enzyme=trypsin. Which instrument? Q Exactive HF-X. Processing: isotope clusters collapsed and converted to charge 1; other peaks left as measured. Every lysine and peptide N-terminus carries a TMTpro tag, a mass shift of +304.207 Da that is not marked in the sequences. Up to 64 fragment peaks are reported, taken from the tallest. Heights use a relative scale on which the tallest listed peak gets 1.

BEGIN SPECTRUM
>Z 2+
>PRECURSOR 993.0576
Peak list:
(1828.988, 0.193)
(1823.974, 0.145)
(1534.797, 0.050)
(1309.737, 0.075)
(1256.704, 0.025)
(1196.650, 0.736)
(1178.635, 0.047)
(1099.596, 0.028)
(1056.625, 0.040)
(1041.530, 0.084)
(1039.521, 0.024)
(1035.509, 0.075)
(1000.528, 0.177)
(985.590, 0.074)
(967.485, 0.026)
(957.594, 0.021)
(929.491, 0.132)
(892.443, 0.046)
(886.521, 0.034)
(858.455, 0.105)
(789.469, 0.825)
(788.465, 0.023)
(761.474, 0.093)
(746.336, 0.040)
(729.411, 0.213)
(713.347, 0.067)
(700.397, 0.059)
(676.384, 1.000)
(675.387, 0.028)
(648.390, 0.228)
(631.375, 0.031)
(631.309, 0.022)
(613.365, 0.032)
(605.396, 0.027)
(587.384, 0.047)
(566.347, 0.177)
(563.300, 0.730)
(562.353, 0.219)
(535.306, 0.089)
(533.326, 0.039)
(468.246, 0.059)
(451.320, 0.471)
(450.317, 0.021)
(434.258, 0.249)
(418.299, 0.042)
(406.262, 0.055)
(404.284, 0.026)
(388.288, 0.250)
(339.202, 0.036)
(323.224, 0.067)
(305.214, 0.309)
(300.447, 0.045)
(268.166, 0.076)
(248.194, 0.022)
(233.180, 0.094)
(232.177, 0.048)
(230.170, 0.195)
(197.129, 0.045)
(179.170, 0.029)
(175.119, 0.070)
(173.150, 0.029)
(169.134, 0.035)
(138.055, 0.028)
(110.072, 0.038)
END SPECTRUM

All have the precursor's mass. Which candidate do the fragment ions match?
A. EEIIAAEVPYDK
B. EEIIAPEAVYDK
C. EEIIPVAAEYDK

Answer: C
Tally of matched b and y ions: 11 for A, 11 for B and 18 for C.

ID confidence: near certain
Peak identities: 676.384 b3, 789.469 b4, 1196.650 y8, 563.300 b2, 451.320 y1, 305.214 intact tag, 434.258 b1, 648.390 a3, 729.411 y3, 1000.528 y6, 566.347 y2, 929.491 y5, 858.455 y4, 761.474 a4, 535.306 a2, 268.166 int(PVA), 1309.737 y9, 985.590 b6, 468.246 int(PVAAE), 406.262 a1, 1534.797 b11, 1178.635 y8-H2O, 197.129 int(PV), 1056.625 b7, 339.202 int(PVAA), 169.134 int(PV-CO), 886.521 b5, 1099.596 y7, 1256.704 b9, 631.309 int(PVAAEY), 957.594 a6